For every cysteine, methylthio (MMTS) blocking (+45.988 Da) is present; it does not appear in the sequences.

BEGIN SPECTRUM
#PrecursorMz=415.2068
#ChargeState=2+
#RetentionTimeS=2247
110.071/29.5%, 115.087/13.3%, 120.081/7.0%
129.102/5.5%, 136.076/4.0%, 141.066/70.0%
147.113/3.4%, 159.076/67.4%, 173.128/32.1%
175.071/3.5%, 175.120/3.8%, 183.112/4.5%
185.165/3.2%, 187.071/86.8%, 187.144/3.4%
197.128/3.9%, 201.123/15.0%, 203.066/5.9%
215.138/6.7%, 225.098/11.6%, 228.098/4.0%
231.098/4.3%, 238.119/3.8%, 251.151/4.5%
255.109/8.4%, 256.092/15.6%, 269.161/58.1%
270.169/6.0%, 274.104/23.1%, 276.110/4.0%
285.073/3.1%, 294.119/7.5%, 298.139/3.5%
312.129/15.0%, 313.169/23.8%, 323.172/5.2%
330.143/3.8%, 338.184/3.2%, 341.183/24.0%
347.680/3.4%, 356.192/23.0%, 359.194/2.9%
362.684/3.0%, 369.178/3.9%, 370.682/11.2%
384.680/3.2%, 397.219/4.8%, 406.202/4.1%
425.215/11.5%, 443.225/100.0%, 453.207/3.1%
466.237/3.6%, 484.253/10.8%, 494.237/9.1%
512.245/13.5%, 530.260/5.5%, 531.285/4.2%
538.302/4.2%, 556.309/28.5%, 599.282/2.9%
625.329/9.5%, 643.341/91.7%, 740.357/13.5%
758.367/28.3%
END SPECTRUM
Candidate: ADSLSSHL
Probability: 99%
Chemical formula: C34H56N10O14
Monoisotopic mass: 828.3977 Da
Precursor error: +1.6 ppm
Share of listed intensity explained: 74%
Protein's organism: Rattus norvegicus
Neutral mass: 828.399 Da
Order not fixed by the main ion series: H7-L8
Annotation:
imm H: 110.071
a2: 159.076
int. SL-CO: 173.128
int. SS: 175.071
int. SL-H2O: 183.112
b2: 187.071
int. SL: 201.123
int. DS: 203.066
int. SH: 225.098
y2-H2O: 251.151
b3-H2O: 256.092
y2: 269.161
b3: 274.104
int. SSH-H2O: 294.119
int. SSH: 312.129
y6-H2O(2+): 313.169
y3-H2O: 338.184
y3: 356.192
b4-H2O: 369.178
y7-H2O(2+): 370.682
p-H2O(2+): 406.202
y4-H2O: 425.215
y4: 443.225
y5-H2O: 538.302
y5: 556.309
y6-H2O: 625.329
y6: 643.341
y7-H2O: 740.357
y7: 758.367

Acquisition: In terms of species, the sample is from Rattus norvegicus. Conditions of this sample: strain: BXH6 recombinant inbred; material: liver; genotype: Tuft1 nonsense mutant. The digesting enzyme was trypsin. Note that the data were acquired on Orbitrap Exploris 480 with HCD fragmentation.